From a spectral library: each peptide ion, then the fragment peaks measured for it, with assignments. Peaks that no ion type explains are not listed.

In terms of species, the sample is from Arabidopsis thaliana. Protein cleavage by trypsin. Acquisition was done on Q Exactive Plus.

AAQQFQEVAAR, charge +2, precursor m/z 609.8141
1076.547:106 "y_9"; 1059.526:152 "y_9-NH3"; 948.489:723 "y_8"
931.464:162 "y_8-NH3"; 930.471:50 "y_8-H2O"; 820.431:1000 "y_7"
673.364:647 "y_6"; 656.336:87 "y_6-NH3"; 545.304:357 "y_5"
529.773:373 "y_9-H2O²⁺"; 465.743:61 "y_8-H2O²⁺"; 416.262:267 "y_4"
404.194:50 "QQF internal"; 399.198:111 "b_4"; 317.193:364 "y_3"
276.134:100 "QF internal"; 271.140:264 "b_3"; 257.124:204 "QQ internal"
246.156:148 "y_2"; 200.103:120 "AQ internal"; 175.119:209 "y_1"
143.082:429 "b_2"; 120.081:163 "imm F"; 115.087:308 "a_2"
102.055:47 "imm E"; 101.071:806 "imm Q"
ID confidence: 99%

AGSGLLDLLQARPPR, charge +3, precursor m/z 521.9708
820.475:35 "y_7-NH3"; 746.933:167 "y_14²⁺"; 718.422:168 "y_13²⁺"
707.394:53 "y_6-NH3"; 674.906:327 "y_12²⁺"; 646.398:172 "y_11²⁺"
589.854:1000 "y_10²⁺"; 579.334:61 "y_5-NH3"; 533.312:602 "y_9²⁺"
475.799:450 "y_8²⁺"; 419.259:101 "y_7²⁺"; 386.202:56 "b_5"
369.223:92 "y_3"; 368.194:60 "b_5-H2O"; 358.210:113 "a_5"
352.197:39 "y_3-NH3"; 342.202:59 "LLD internal"; 273.119:54 "b_4"
258.145:65 "SGL internal"; 255.109:112 "b_4-H2O"; 240.134:107 "SGL-H2O internal"
229.118:51 "LD internal"; 227.176:52 "LL internal"; 216.099:37 "b_3"
201.123:76 "LD-CO internal"; 199.180:84 "LL-CO internal"; 198.089:33 "b_3-H2O"
175.119:115 "y_1"; 171.113:54 "GL internal"; 145.061:50 "GS internal"
143.118:51 "GL-CO internal"; 129.066:157 "b_2"
ID confidence: 99%

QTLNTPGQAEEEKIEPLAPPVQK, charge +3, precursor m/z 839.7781
1280.580:90 "b_12-H2O"; 1219.752:53 "y_11"; 1144.606:83 "y_21²⁺"
1091.645:115 "y_10"; 1079.552:50 "y_20-NH3²⁺"; 1031.046:87 "y_19²⁺"
1022.487:56 "b_10-H2O"; 980.521:434 "y_18²⁺"; 978.562:182 "y_9"
849.518:453 "y_8"; 825.897:58 "b_15-H2O²⁺"; 639.386:81 "y_6"
568.345:1000 "y_5"; 558.294:51 "b_5"; 551.322:53 "y_5-NH3"
541.265:230 "b_5-NH3"; 540.279:68 "b_5-H2O"; 471.293:95 "y_4"
439.228:75 "b_4-H2O"; 425.265:59 "y_8²⁺"; 422.240:61 "PPVQ internal"
343.199:63 "b_3"; 329.182:57 "TLN internal"; 326.173:54 "b_3-NH3"
325.187:77 "b_3-H2O"; 283.139:52 "PGQ internal"; 275.171:71 "y_2"
258.144:82 "y_2-NH3"; 257.161:57 "y_2-H2O"; 230.114:169 "b_2"
228.134:102 "LN internal"; 216.099:87 "NT internal"; 213.085:54 "b_2-NH3"
212.103:114 "b_2-H2O"; 202.118:62 "a_2"
ID confidence: 99%

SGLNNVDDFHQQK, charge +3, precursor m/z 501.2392
1016.476:181 "y_8"; 917.411:722 "y_7"; 802.379:243 "y_6"
687.360:254 "y_5"; 622.785:205 "y_10²⁺"; 614.270:328 "b_11²⁺"
565.764:139 "y_9²⁺"; 540.289:278 "y_4"; 508.743:179 "y_8²⁺"
459.209:260 "y_7²⁺"; 403.233:185 "y_3"; 386.207:148 "y_3-NH3"
385.220:134 "y_3-H2O"; 328.161:144 "NNV internal"; 275.171:289 "y_2"
258.144:491 "b_3"; 257.161:173 "y_2-H2O"; 240.134:160 "b_3-H2O"
147.113:584 "y_1"; 145.061:295 "b_2"; 130.086:340 "y_1-NH3"
129.102:1000 "y_1-H2O"; 120.081:235 "imm F"; 117.066:283 "a_2"
110.072:519 "imm H"
ID confidence: 99%

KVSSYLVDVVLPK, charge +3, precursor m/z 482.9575
991.541:35 "b_9"; 892.477:126 "b_8"; 777.449:41 "b_7"
769.481:221 "y_7"; 678.381:506 "b_6"; 670.412:503 "y_6"
660.372:81 "b_6-H2O"; 650.387:145 "a_6"; 565.297:500 "b_5"
555.387:152 "y_5"; 547.287:103 "b_5-H2O"; 537.304:117 "a_5"
456.317:203 "y_4"; 451.219:128 "SSYL internal"; 427.255:89 "LVDV internal"
413.239:71 "VDVV internal"; 402.235:63 "b_4"; 385.248:32 "y_7²⁺"
357.249:234 "y_3"; 339.241:38 "y_3-H2O"; 338.135:74 "SSY internal"
328.187:36 "LVD internal"; 320.124:53 "SSY-H2O internal"; 315.206:30 "b_3"
314.170:386 "VDV internal"; 244.165:1000 "y_2"; 226.155:111 "y_2-H2O"
215.102:240 "VD internal"; 213.160:33 "LV internal"; 200.175:42 "a_2"
199.144:29 "VV internal"; 187.108:174 "VS internal"; 185.165:54 "LV-CO internal"
147.113:174 "y_1"; 136.076:175 "imm Y"; 130.086:66 "y_1-NH3"
129.102:188 "y_1-H2O"
ID confidence: 99%

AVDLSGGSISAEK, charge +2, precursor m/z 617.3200
1063.528:391 "y_11"; 948.496:125 "y_10"; 835.414:661 "y_9"
748.383:367 "y_8"; 691.368:73 "y_7"; 434.223:151 "y_4"
366.177:50 "y_8-NH3²⁺"; 316.153:62 "DLS internal"; 286.139:697 "b_3"
171.113:496 "b_2"; 147.112:120 "y_1"; 143.118:701 "a_2"
129.102:1000 "y_1-H2O"; 86.097:404 "imm L/I"
ID confidence: 99%